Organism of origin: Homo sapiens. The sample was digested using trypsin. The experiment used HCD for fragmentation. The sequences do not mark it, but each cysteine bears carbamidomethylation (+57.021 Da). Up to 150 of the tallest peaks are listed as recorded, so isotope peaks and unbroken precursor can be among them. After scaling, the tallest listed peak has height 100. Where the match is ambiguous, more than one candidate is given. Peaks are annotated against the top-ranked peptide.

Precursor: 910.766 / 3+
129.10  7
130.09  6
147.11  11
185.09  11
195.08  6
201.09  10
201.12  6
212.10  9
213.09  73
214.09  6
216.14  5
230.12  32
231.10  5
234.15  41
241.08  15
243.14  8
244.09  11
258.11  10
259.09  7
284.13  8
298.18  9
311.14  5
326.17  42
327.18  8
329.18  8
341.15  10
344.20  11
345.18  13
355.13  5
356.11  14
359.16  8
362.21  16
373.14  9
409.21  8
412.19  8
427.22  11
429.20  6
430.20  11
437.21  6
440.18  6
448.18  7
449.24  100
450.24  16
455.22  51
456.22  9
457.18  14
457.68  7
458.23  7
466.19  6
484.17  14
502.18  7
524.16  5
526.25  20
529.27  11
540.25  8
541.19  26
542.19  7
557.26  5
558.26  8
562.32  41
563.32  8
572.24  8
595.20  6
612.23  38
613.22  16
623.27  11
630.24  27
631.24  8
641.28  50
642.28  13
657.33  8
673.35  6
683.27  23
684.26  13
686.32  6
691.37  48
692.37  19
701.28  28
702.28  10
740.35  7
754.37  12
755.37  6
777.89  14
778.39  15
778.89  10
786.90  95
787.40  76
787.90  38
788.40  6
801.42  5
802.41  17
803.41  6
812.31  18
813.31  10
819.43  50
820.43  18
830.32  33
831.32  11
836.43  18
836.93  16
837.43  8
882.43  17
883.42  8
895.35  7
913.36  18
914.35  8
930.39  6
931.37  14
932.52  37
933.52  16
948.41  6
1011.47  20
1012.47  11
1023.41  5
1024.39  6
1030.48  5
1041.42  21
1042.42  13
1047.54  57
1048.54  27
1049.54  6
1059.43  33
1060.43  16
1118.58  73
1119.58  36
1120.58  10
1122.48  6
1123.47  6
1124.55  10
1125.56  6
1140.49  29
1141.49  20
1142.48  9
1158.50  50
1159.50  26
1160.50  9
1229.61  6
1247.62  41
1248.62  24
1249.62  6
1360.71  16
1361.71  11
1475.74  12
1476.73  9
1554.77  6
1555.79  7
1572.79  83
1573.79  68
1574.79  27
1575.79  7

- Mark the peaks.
  m/z 449.24: y4
m/z 786.90: y14^2
m/z 1572.79: y14
m/z 787.40: y14^2+i
m/z 213.09: internal PD
m/z 1118.58: y10
m/z 1573.79: y14+i
m/z 1047.54: y9
m/z 455.22: internal PDLE
m/z 1158.50: b11
m/z 641.28: internal PDLEAD
m/z 819.43: y7
m/z 691.37: y6
m/z 326.17: internal PDL
m/z 1247.62: y11
m/z 234.15: y2
m/z 562.32: y5
m/z 787.90: y14^2+2i
m/z 612.23: b6-18
m/z 932.52: y8
m/z 1119.58: y10+i
m/z 830.32: b8
m/z 1059.43: b10
m/z 230.12: internal TQ
m/z 1140.49: b11-18
m/z 701.28: b7
m/z 1574.79: y14+2i
m/z 630.24: b6
m/z 1048.54: y9+i
m/z 1159.50: b11+i
m/z 541.19: b5-18
m/z 1248.62: y11+i
m/z 683.27: b7-18
m/z 1041.42: b10-18
m/z 526.25: internal PDLEA
m/z 1141.49: b11-18+i
m/z 692.37: y6+i
m/z 820.43: y7+i
m/z 812.31: b8-18
m/z 913.36: b9-18
m/z 836.43: y15^2
m/z 1060.43: b10+i
m/z 362.21: y3
m/z 836.93: y15^2+i
m/z 933.52: y8+i
m/z 450.24: y4+i
m/z 1360.71: y12
m/z 241.08: b2-18
m/z 778.39: y14-18^2+i
m/z 777.89: y14-18^2
m/z 931.37: b9
m/z 484.17: b4-18
m/z 356.11: b3-18
m/z 1042.42: b10-18+i
m/z 642.28: internal PDLEAD+i
m/z 345.18: y3-17
m/z 1475.74: y13
m/z 831.32: b8+i
m/z 1361.71: y12+i
m/z 244.09: internal DQ
m/z 147.11: y1
m/z 430.20: internal AETQ
m/z 185.09: internal PD-28
m/z 344.20: y3-18
m/z 1120.58: y10+2i
m/z 702.28: b7+i
m/z 813.31: b8-18+i
m/z 258.11: internal QE
m/z 341.15: internal ETQ-18
m/z 201.09: internal AE
m/z 778.89: y14-18^2+2i
m/z 212.10: internal TQ-18
m/z 1476.73: y13+i
m/z 456.22: internal PDLE+i
m/z 373.14: internal EDQ
m/z 1160.50: b11+2i
m/z 914.35: b9-17
m/z 837.43: y15^2+2i
m/z 327.18: internal PDL+i
m/z 359.16: internal ETQ
m/z 631.24: b6+i
m/z 243.14: internal LE
m/z 563.32: y5+i
m/z 329.18: internal TQV
m/z 502.18: b4
m/z 259.09: b2
m/z 129.10: y1-18
m/z 542.19: b5-18+i
m/z 1575.79: y14+3i
m/z 788.40: y14^2+3i
m/z 1554.77: y14-18
m/z 1049.54: y9+2i
m/z 1249.62: y11+2i
m/z 201.12: internal LS
m/z 673.35: y6-18
m/z 429.20: internal DLEA
m/z 1229.61: y11-18
m/z 130.09: y1-17
m/z 214.09: internal PD+i
m/z 355.13: internal EDQ-18
m/z 216.14: y2-18
m/z 801.42: y7-18
m/z 231.10: a2

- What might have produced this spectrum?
  EEDQGAAETQVPDLEADLQELSQSK - secure, 99%

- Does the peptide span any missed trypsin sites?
  No site was missed.

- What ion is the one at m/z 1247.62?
  The peak at m/z 1247.62 is y11: the last 11 residues (EADLQELSQSK), charge 1+.

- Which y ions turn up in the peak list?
  y1, y2, y3, y4, y5, y6, y7, y8, y9, y10, y11, y12, y13, y14 and y15.